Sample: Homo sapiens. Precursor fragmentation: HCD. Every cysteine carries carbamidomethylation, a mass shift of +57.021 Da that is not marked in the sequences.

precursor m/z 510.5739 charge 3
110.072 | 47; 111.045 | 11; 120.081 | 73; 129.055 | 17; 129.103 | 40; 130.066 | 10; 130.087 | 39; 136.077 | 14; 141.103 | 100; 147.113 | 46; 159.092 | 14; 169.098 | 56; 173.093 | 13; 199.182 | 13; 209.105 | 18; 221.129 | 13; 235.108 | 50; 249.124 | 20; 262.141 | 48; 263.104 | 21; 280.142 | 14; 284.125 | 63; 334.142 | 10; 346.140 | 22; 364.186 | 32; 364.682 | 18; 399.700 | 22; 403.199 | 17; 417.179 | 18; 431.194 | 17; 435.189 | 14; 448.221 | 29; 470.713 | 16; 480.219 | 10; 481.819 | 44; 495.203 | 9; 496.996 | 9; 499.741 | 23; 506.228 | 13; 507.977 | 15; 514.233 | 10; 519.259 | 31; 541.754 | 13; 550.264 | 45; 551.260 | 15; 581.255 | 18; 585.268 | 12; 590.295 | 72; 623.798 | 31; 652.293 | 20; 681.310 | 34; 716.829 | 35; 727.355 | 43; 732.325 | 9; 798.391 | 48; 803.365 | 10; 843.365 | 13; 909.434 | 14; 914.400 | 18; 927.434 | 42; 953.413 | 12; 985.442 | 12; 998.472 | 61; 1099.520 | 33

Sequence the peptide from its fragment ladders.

The precursor ion (m/z 510.5739, charge 3+) has a neutral mass of 1528.700 Da.

y series from the C-terminal end, starting value H2O + H+ (19.018):
y1 147.113: +128.095 = K
y2 262.141: +115.028 = D
y3 448.221: +186.080 = W
y4 519.259: +71.038 = A
y5 590.295: +71.036 = A
y6 727.355: +137.060 = H
y7 798.391: +71.036 = A
y8 927.434: +129.043 = E
y9 998.472: +71.038 = A
y10 1099.520: +101.048 = T
Gap from the last y ion to MH+: 430.19 = a gap of unknown composition

Starting from a proton (1.007), the b series reads from the N-terminus:
b2 169.098: +168.091 = a gap that fits A + P (order open)
b3 284.125: +115.027 = D
b4 431.194: +147.069 = F
b 732.325: +301.131 = a gap of unknown composition
b 803.365: +71.040 = A

Together the steps give <gap 168.091>DFTAEAHAAWDK, with each open stretch written as its mass.

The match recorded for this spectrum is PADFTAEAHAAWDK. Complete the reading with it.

Gap 168.091 -> PA (168.090)
Peptide mass: 1528.695 Da (calculated).

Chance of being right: 99%
Assigned peaks:
- y1, 147.113
- y2, 262.141
- y3, 448.221
- y4, 519.259
- y5, 590.295
- y6, 727.355
- y7, 798.391
- y7^2, 399.700
- y8, 927.434
- y9, 998.472
- y9^2, 499.741
- y10, 1099.520
- y10^2, 550.264
- y11^2, 623.798
- y12^2, 681.310
- y13^2, 716.829
- b2, 169.098
- b3, 284.125
- b4, 431.194
- b7, 732.325
- b8, 803.365
- b9^2, 470.713
- b10^2, 506.228
- b11^2, 541.754
- y1-18, 129.103
- y1-17, 130.087
- b5-18, 514.233
- b6-18, 585.268
- a2, 141.103
- a4, 403.199
- internal TA, 173.093
- internal AH, 209.105
- internal FT-28, 221.129
- internal DF-28, 235.108
- internal FT, 249.124
- internal DF, 263.104
- internal AHA, 280.142
- internal ADF, 334.142
- internal ADFT, 435.189
- H immonium, 110.072
- F immonium, 120.081
- W immonium, 159.092